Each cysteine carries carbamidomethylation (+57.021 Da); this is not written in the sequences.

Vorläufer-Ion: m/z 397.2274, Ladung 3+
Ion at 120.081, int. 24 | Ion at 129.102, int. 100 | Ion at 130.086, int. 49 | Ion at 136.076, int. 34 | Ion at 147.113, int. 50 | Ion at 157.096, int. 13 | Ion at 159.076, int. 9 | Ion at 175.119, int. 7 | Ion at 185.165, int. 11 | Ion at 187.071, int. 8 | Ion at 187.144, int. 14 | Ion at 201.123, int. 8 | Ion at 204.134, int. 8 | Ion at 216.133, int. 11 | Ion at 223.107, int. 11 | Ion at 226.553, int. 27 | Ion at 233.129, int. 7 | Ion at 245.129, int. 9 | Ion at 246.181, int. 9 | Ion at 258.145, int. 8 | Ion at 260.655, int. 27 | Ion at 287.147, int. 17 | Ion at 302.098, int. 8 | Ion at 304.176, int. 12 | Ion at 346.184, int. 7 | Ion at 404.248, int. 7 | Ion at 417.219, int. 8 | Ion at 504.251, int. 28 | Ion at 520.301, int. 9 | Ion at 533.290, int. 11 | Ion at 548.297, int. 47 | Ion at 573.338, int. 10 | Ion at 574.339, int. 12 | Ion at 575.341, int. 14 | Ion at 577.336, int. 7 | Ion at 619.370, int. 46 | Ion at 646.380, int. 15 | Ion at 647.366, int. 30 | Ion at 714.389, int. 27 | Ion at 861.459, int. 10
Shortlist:
  ISKFPLSANGR, probability 99%
Elemental formula: C53H88N16O15
Calculated mass: 1188.6615 Da
Mass error: -1.0 ppm
Explained intensity: 17%
Backbone bonds with an ion: 8 of 10
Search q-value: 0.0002
Source protein: Dihydrolipoyl dehydrogenase (Ferpe_0825, H9UBP8)
Organism: Fervidobacterium pennivorans
Observed mass: 1188.660 Da
What each peak is: 175.119 -> y1 | 346.184 -> y3 | 417.219 -> y4 | 504.251 -> y5 | 714.389 -> y7 | 861.459 -> y8 | 201.123 -> b2 | 573.338 -> b5 | 120.081 -> imm(F)

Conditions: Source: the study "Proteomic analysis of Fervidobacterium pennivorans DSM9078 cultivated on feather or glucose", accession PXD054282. Taxonomy: Fervidobacterium pennivorans DSM 9078. Conditions of this sample: strain: DSM 9078; genome: CP003260. Digestion: trypsin. What were the spectra measured on? Orbitrap Exploris 480.